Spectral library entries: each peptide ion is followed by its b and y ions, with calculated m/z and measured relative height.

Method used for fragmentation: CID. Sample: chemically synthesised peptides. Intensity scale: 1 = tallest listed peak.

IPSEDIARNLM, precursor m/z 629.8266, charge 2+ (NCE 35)
573.285=1.00 "y10^2"
555.301=0.29 "b10^2"
498.759=0.28 "b9^2"
542.246=0.25 "b5"
1048.509=0.21 "y9"
604.324=0.18 "y5"
717.408=0.14 "y6"
832.435=0.14 "y7"
533.286=0.10 "y4"
996.511=0.08 "b9"
1145.562=0.07 "y10"
961.477=0.06 "y8"
882.468=0.06 "b8"
427.219=0.05 "b4"
1109.595=0.04 "b10"
655.330=0.03 "b6"
263.142=0.03 "y2"
298.176=0.03 "b3"
211.144=0.03 "b2"
726.367=0.02 "b7"
481.242=0.02 "y8^2"
377.185=0.01 "y3"
359.207=0.01 "y6^2"

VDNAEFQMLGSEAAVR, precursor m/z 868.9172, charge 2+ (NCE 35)
689.358=1.00 "y7"
933.482=0.51 "y9"
802.442=0.42 "y8"
1208.609=0.41 "y11"
1061.541=0.37 "y10"
1048.477=0.30 "b9"
632.336=0.22 "y6"
935.393=0.15 "b8"
1337.652=0.15 "y12"
416.262=0.11 "y4"
1562.716=0.10 "b15"
545.304=0.10 "y5"
804.352=0.10 "b7"
1105.498=0.09 "b10"
1392.610=0.07 "b13"
676.294=0.07 "b6"
1463.647=0.07 "b14"
345.224=0.06 "y3"
529.225=0.06 "b5"
761.870=0.06 "y14^2"
1321.573=0.05 "b12"
1408.689=0.05 "y13"
1192.530=0.04 "b11"
819.383=0.03 "y15^2"
274.187=0.03 "y2"
400.183=0.03 "b4"
329.146=0.02 "b3"
467.245=0.01 "y9^2"
669.330=0.01 "y12^2"
604.808=0.01 "y11^2"
531.274=0.01 "y10^2"
1522.732=0.01 "y14"
1637.759=0.01 "y15"

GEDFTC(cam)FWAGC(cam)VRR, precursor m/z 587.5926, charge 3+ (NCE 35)
787.853=1.00 "y12^2"
656.806=0.32 "y10^2"
730.340=0.25 "y11^2"
606.282=0.12 "y9^2"
526.266=0.06 "y8^2"
302.098=0.05 "b3"
187.071=0.05 "b2"
449.167=0.03 "b4"
550.214=0.02 "b5"
452.732=0.02 "y7^2"
324.174=0.01 "y5^2"
359.693=0.01 "y6^2"
710.245=0.01 "b6"
857.313=0.01 "b7"
793.829=0.01 "b13^2"
1043.393=0.01 "b8"
295.663=0.01 "y4^2"
647.341=0.01 "y5"
430.288=0.01 "y3"
1114.430=0.01 "b9"
718.378=0.01 "y6"
175.119=0.01 "y1"
904.457=0.01 "y7"
852.375=0.01 "y13^2"
331.220=0.01 "y2"
215.648=0.01 "y3^2"
1171.451=0.01 "b10"
166.114=0.01 "y2^2"
1051.525=0.01 "y8"
1459.672=0.01 "y11"

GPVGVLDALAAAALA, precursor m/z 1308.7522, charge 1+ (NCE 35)
1219.704=1.00 "b14"
1106.620=0.63 "b13"
1035.583=0.34 "b12"
964.546=0.18 "b11"
893.509=0.09 "b10"
822.472=0.04 "b9"
638.351=0.02 "b7"
709.388=0.02 "b8"
523.324=0.01 "b6"
410.240=0.01 "b5"
786.436=0.01 "y9"
671.409=0.01 "y8"
899.520=0.01 "y10"
1055.609=0.01 "y12"
487.287=0.01 "y6"
998.588=0.01 "y11"
1251.731=0.01 "y14"
600.372=0.01 "y7"
416.250=0.01 "y5"
1154.678=0.01 "y13"

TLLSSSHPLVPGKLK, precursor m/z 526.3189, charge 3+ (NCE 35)
681.909=1.00 "y13^2"
625.367=0.49 "y12^2"
215.139=0.21 "b2"
328.223=0.05 "b3"
581.851=0.05 "y11^2"
542.366=0.04 "y5"
518.295=0.03 "b10^2"
538.335=0.03 "y10^2"
426.289=0.02 "y8^2"
738.451=0.02 "y14^2"
271.687=0.02 "y5^2"
415.255=0.02 "b4"
494.819=0.01 "y9^2"
851.571=0.01 "y8"
726.378=0.01 "b7"
468.761=0.01 "b9^2"
502.287=0.01 "b5"
1035.583=0.01 "b10"
641.434=0.01 "y6"
715.922=0.01 "b14^2"
363.693=0.01 "b7^2"
589.319=0.01 "b6"
445.313=0.01 "y4"
936.515=0.01 "b9"
659.380=0.01 "b13^2"
260.197=0.01 "y2"
823.431=0.01 "b8"
321.221=0.01 "y6^2"
595.332=0.01 "b12^2"
754.519=0.01 "y7"
412.219=0.01 "b8^2"
388.292=0.01 "y3"
377.763=0.01 "y7^2"
566.822=0.01 "b11^2"
988.630=0.01 "y9"
223.160=0.01 "y4^2"
1189.658=0.01 "b12"

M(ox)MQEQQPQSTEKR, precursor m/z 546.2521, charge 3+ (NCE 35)
679.837=1.00 "y11^2"
615.807=0.59 "y10^2"
423.227=0.40 "y7^2"
745.357=0.26 "y12^2"
845.448=0.17 "y7"
279.083=0.16 "b2"
407.142=0.15 "b3"
536.184=0.14 "b4"
303.214=0.13 "y2"
792.302=0.10 "b6"
620.336=0.10 "y5"
487.257=0.09 "y8^2"
533.304=0.08 "y4"
664.243=0.05 "b5"
310.672=0.03 "y5^2"
551.286=0.03 "y9^2"
748.395=0.02 "y6"
175.119=0.02 "y1"
432.257=0.02 "y3"
731.819=0.01 "b12^2"
374.701=0.01 "y6^2"
216.632=0.01 "y3^2"
1017.413=0.01 "b8"
1101.565=0.01 "y9"
267.156=0.01 "y4^2"
973.506=0.01 "y8"
889.354=0.01 "b7"

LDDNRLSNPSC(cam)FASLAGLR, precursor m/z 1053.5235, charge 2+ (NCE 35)
881.954=1.00 "y16^2"
939.468=0.73 "y17^2"
1178.599=0.18 "y11"
1492.758=0.09 "y14"
1025.501=0.08 "b9"
1379.674=0.08 "y13"
928.448=0.06 "b8"
1292.642=0.06 "y12"
1931.928=0.04 "b18"
994.514=0.03 "y9"
834.483=0.03 "y8"
824.933=0.03 "y15^2"
909.926=0.02 "b17^2"
1761.823=0.02 "b16"
1081.546=0.02 "y10"
1272.564=0.02 "b11"
614.289=0.02 "b5"
1490.669=0.02 "b13"
996.981=0.02 "y18^2"
687.415=0.02 "y7"
814.405=0.02 "b7"
1690.785=0.02 "b15"
966.468=0.01 "b18^2"
529.346=0.01 "y5"
616.378=0.01 "y6"
1112.533=0.01 "b10"
416.262=0.01 "y4"
789.354=0.01 "b14^2"
727.373=0.01 "b6"
1419.632=0.01 "b12"
1818.844=0.01 "b17"
710.320=0.01 "b12^2"
589.803=0.01 "y11^2"
1577.701=0.01 "b14"
845.896=0.01 "b15^2"
458.188=0.01 "b4"
345.224=0.01 "y3"
541.277=0.01 "y10^2"
745.838=0.01 "b13^2"
1762.902=0.01 "y16"
344.145=0.01 "b3"
636.786=0.01 "b11^2"
690.340=0.01 "y13^2"
513.254=0.01 "b9^2"
1648.859=0.01 "y15"

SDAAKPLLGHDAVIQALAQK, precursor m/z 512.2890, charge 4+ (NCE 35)
530.330=1.00 "y5"
694.880=0.98 "b14^2"
638.338=0.87 "b13^2"
794.428=0.32 "b16^2"
758.910=0.31 "b15^2"
658.388=0.28 "y6"
459.293=0.24 "y4"
463.589=0.23 "b14^3"
346.208=0.21 "y3"
567.649=0.20 "b17^3"
568.005=0.20 "y16^3"
329.698=0.13 "y6^2"
591.328=0.09 "b18^3"
591.684=0.09 "y17^3"
386.240=0.08 "y7^2"
588.804=0.07 "b12^2"
492.956=0.05 "y14^3"
265.668=0.04 "y5^2"
230.150=0.03 "y4^2"
427.243=0.02 "b9^2"
275.171=0.02 "y2"
625.846=0.02 "y12^2"
203.066=0.01 "b2"
392.872=0.01 "b12^3"
455.261=0.01 "y13^3"
851.504=0.01 "y16^2"
683.372=0.01 "b7"
850.970=0.01 "b17^2"
345.140=0.01 "b4"
471.293=0.01 "y9^2"
417.567=0.01 "y12^3"
771.472=0.01 "y7"
796.456=0.01 "b8"
682.388=0.01 "y13^2"
473.235=0.01 "b5"
398.559=0.01 "y11^3"
274.103=0.01 "b3"
330.850=0.01 "b10^3"
369.193=0.01 "b11^3"
342.190=0.01 "b7^2"
597.336=0.01 "y11^2"
853.478=0.01 "b9"
147.113=0.01 "y1"
553.285=0.01 "b11^2"
615.363=0.01 "y18^3"
570.288=0.01 "b6"
886.489=0.01 "b18^2"
887.023=0.01 "y17^2"
870.541=0.01 "y8"
506.275=0.01 "b15^3"
237.121=0.01 "b5^2"
990.537=0.01 "b10"
1275.669=0.01 "b13"

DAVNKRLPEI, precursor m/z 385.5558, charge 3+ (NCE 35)
484.798=1.00 "y8^2"
512.283=0.87 "b9^2"
187.071=0.12 "b2"
435.264=0.08 "y7^2"
132.102=0.08 "y1"
358.197=0.08 "y3"
286.140=0.05 "b3"
520.317=0.04 "y9^2"
447.761=0.03 "b8^2"
399.235=0.03 "b7^2"
314.195=0.02 "y5^2"
471.281=0.01 "y4"
400.183=0.01 "b4"
528.278=0.01 "b5"
261.145=0.01 "y2"
627.382=0.01 "y5"
684.379=0.01 "b6"
797.463=0.01 "b7"
755.477=0.01 "y6"
894.516=0.01 "b8"
869.520=0.01 "y7"